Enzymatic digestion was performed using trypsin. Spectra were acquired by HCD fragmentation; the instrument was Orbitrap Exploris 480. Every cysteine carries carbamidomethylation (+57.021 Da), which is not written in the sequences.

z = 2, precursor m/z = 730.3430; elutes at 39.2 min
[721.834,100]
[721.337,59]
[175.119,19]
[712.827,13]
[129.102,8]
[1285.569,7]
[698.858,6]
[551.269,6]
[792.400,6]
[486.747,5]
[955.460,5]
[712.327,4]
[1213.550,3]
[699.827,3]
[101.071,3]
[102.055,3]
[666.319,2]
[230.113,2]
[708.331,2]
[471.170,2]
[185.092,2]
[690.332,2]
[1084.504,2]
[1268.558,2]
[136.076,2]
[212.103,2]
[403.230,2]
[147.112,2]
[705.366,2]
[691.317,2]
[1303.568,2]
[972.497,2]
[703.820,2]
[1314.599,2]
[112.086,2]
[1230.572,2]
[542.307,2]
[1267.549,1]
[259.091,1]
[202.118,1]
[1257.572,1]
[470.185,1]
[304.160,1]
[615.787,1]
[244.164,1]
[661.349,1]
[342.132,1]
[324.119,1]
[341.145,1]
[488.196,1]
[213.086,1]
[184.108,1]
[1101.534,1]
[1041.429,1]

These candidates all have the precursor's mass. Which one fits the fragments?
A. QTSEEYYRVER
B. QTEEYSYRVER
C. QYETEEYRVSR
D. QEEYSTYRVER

B, QTEEYSYRVER. Matches among the b and y ions: 8 for A, 13 for B, 3 for C and 5 for D.

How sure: 0.99
Ion assignments:
* 721.834 = precursor-NH3++
* 721.337 = precursor-H2O++
* 175.119 = y1
* 1285.569 = b10
* 551.269 = y8++
* 792.400 = y6-NH3
* 486.747 = y7++
* 955.460 = y7-NH3
* 1213.550 = y9-NH3
* 101.071 = a1
* 102.055 = immonium E
* 666.319 = y10++
* 230.113 = b2
* 471.170 = b4-NH3
* 1084.504 = y8-NH3
* 1268.558 = b10-NH3
* 136.076 = immonium Y
* 212.103 = b2-H2O
* 403.230 = y3
* 705.366 = y5-NH3
* 972.497 = y7
* 1314.599 = y10-NH3
* 112.086 = immonium R-NH3
* 1230.572 = y9
* 542.307 = y4-NH3
* 1267.549 = b10-H2O
* 259.091 = internal-EE
* 202.118 = a2
* 1257.572 = a10
* 470.185 = b4-H2O
* 304.160 = y2
* 615.787 = y9++
* 342.132 = b3-NH3
* 341.145 = b3-H2O
* 488.196 = b4
* 213.086 = b2-NH3
* 1101.534 = y8